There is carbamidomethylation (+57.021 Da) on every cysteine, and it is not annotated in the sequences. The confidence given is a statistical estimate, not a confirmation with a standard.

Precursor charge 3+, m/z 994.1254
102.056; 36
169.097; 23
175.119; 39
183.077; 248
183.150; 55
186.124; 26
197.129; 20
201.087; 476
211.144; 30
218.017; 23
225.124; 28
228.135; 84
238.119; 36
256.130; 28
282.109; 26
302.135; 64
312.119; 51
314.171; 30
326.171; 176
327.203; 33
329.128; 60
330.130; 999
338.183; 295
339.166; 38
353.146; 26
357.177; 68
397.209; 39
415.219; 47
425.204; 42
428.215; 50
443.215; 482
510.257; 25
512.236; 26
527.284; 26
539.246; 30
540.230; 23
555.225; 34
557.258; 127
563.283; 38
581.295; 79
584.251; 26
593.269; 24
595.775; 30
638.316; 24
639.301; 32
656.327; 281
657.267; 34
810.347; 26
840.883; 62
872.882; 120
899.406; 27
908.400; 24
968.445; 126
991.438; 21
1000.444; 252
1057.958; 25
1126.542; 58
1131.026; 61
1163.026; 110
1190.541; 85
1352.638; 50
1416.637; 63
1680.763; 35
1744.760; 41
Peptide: [Acetyl]-SAELNVPIDPSAPACPEPGHK[GG]GM[Oxidation]DYR (confidence 99%)
Modified residues: acetylation on the N-terminus, a diglycine remnant of ubiquitin on K21 and oxidation on M23
Molecular formula: C126H194N36O44S2
Theoretical neutral mass: 2979.3491 Da
Precursor mass error: +1.8 ppm
Bonds covered: 15 of 25
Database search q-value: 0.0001
Protein: Protein orai-2 (ORAI2, Q96SN7)
Protein positions: 2-27
Neutral mass: 2979.354 Da
Residues whose order the peaks leave open: S1-A2, P7-I8, P10-S11, P13-C15, P16-E17, P18-H20, G22-D24
What each peak is: 175.119 -> y1, 338.183 -> y2, 657.267 -> y5, 899.406 -> y6, 1190.541 -> y9, 595.775 -> y9 2+, 1416.637 -> y11, 1744.760 -> y14, 872.882 -> y14 2+, 908.400 -> y15 2+, 1000.444 -> y17 2+, 1057.958 -> y18 2+, 1163.026 -> y20 2+, 201.087 -> b2, 330.130 -> b3, 443.215 -> b4, 557.258 -> b5, 656.327 -> b6, 593.269 -> y5-CH4SO, 1126.542 -> y9-CH4SO, 1352.638 -> y11-CH4SO, 1680.763 -> y14-CH4SO, 840.883 -> y14-CH4SO 2+, 968.445 -> y17-CH4SO 2+, 991.438 -> y17-H2O 2+, 1131.026 -> y20-CH4SO 2+, 183.077 -> b2-H2O, 312.119 -> b3-H2O, 425.204 -> b4-H2O, 539.246 -> b5-H2O, 540.230 -> b5-NH3, 638.316 -> b6-H2O, 639.301 -> b6-NH3, 102.056 -> a1, 302.135 -> a3, 415.219 -> a4, 169.097 -> internal-AP, 183.150 -> internal-PI-CO, 197.129 -> internal-VP, 211.144 -> internal-PI, 228.135 -> internal-LN, 238.119 -> internal-PSA-H2O, 256.130 -> internal-PSA, 314.171 -> internal-AEL, 326.171 -> internal-PID, 327.203 -> internal-LNV, 329.128 -> internal-PAC, 339.166 -> internal-ELN-H2O, 357.177 -> internal-ELN, 428.215 -> internal-AELN, 510.257 -> internal-PIDPS, 555.225 -> internal-PACPE, 581.295 -> internal-PIDPSA, 584.251 -> internal-PSAPAC

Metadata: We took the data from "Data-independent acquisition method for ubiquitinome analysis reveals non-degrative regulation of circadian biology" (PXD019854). The sample was obtained from Homo sapiens. Cleavage enzyme: trypsin. Instrument used: Q Exactive. Fragmentation used: HCD.